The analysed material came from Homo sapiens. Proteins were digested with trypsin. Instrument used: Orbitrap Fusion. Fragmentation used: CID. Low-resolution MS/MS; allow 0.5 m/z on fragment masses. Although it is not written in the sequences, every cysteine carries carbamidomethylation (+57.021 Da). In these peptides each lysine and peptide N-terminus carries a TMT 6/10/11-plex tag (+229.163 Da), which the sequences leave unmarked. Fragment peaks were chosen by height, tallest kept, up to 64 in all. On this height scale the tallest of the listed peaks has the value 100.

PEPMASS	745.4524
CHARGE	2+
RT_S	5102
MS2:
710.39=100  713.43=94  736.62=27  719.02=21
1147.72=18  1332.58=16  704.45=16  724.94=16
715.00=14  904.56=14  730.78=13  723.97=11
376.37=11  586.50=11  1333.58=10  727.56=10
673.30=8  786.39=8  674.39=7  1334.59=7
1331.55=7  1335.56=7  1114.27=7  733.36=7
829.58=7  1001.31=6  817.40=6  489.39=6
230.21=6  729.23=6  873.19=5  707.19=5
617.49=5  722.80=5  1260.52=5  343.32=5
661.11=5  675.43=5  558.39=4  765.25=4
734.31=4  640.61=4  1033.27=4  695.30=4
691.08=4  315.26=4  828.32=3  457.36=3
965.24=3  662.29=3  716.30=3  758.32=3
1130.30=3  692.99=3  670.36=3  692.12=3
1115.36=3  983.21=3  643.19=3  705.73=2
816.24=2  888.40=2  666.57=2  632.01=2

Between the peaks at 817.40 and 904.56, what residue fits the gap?
For a gap of 87.16, the match is serine (S), with residue mass 87.03.

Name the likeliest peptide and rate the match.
{"INESLSQLK": "confident"}

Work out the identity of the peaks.
* 315.26 = a1
* 343.32 = b1
* 376.37 = y1
* 457.36 = b2
* 489.39 = y2
* 558.39 = a3
* 586.50 = b3
* 617.49 = y3
* 673.30 = b4
* 704.45 = y4
* 736.62 = precursor-H2O++
* 786.39 = b5
* 817.40 = y5
* 904.56 = y6
* 1147.72 = y8

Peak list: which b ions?
b1, b2, b3, b4 and b5.

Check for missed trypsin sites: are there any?
There are none.

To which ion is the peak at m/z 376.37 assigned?
The peak at m/z 376.37 is assigned to y1, which represents the last residue (K), charge 1+.